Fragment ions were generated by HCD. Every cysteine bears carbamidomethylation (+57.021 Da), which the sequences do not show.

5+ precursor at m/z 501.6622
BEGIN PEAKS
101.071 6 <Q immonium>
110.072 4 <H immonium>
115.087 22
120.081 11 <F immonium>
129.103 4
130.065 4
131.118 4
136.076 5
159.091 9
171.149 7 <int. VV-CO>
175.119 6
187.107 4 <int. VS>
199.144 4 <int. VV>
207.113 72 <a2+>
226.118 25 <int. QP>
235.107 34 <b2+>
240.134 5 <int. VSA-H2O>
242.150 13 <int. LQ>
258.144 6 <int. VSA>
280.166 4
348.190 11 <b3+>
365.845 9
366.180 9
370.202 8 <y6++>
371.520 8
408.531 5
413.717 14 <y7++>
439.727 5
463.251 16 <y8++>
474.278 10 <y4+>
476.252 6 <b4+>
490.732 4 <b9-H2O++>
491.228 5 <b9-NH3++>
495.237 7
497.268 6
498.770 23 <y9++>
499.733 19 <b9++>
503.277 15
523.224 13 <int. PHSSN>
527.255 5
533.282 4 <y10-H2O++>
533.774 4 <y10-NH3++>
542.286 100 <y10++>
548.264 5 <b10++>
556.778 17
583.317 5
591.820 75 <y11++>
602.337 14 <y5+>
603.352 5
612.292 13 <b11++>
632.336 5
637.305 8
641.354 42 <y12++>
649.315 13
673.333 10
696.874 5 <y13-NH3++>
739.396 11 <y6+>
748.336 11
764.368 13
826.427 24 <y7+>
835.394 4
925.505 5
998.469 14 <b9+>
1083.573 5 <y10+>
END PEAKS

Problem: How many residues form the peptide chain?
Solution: Number of residues: 23.

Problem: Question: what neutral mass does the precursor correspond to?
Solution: The neutral mass is 2503.275 Da, from (m/z − 1.00728) × 5.

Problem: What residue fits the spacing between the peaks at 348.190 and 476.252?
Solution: The distance between the peaks is 128.062, which fits the residue mass of glutamine (Q), 128.059.

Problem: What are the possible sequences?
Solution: SFLQPHSSNPQVVSAVSHQGKRN (0.99)

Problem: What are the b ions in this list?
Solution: b2, b3, b4, b9, b10 and b11.

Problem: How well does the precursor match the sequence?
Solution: The m/z calculates to 501.6609, so the error is +2.6 ppm.

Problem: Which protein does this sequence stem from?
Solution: DNA polymerase eta (POLH, Q9Y253), residues 662 to 684.